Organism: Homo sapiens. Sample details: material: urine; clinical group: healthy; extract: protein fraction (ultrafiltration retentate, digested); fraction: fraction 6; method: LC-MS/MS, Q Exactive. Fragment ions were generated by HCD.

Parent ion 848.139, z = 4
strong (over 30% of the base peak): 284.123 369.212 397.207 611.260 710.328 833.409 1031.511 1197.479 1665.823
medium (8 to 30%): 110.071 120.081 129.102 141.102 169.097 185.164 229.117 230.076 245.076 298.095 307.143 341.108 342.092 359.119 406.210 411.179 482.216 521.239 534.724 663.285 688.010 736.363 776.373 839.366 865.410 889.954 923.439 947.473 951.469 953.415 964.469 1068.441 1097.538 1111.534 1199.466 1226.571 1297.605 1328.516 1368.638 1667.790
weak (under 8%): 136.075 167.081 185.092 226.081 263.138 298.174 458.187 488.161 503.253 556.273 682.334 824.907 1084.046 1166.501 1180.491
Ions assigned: 110.071 H immonium, 120.081 F immonium, 129.102 y1-18, 141.102 internal-PA-28, 167.081 internal-PS-18, 169.097 internal-PA, 185.092 internal-PS, 229.117 internal-EV, 230.076 internal-ND, 245.076 internal-DE, 284.123 internal-PAD, 298.095 b2, 298.174 internal-LPS, 307.143 y2, 341.108 internal-END-18, 359.119 internal-END, 369.212 internal-PSLA, 397.207 internal-PADL, 406.210 y3, 411.179 b3, 458.187 internal-VEND, 482.216 b4, 488.161 internal-ENDE, 521.239 y4, 534.724 b9^2+, 556.273 y9^2+, 611.260 b5, 682.334 a6, 688.010 y19^3+, 710.328 b6, 736.363 y6, 776.373 y14-17^2+, 824.907 y15-17^2+, 833.409 y15^2+, 839.366 b7, 865.410 y7, 889.954 y16^2+, 947.473 y17^2+, 953.415 b8, 964.469 y8, 1031.511 y19^2+, 1068.441 b9, 1111.534 y9, 1197.479 b10, 1226.571 y10, 1297.605 y11, 1328.516 b11, 1368.638 y12, 1665.823 y15
Top candidate: HC(cam)IAEVENDEMPADLPSLAADFVESKDVC(cam)K
Confidence in the match: 0.99
Mods: carbamidomethylation on C2 and carbamidomethylation on C29 | Organism: Homo sapiens | Measured neutral mass: 3388.527 Da | Stretches of unproven order: H1-C2, P12-A13, P16-L18, S25-K26, C29-K30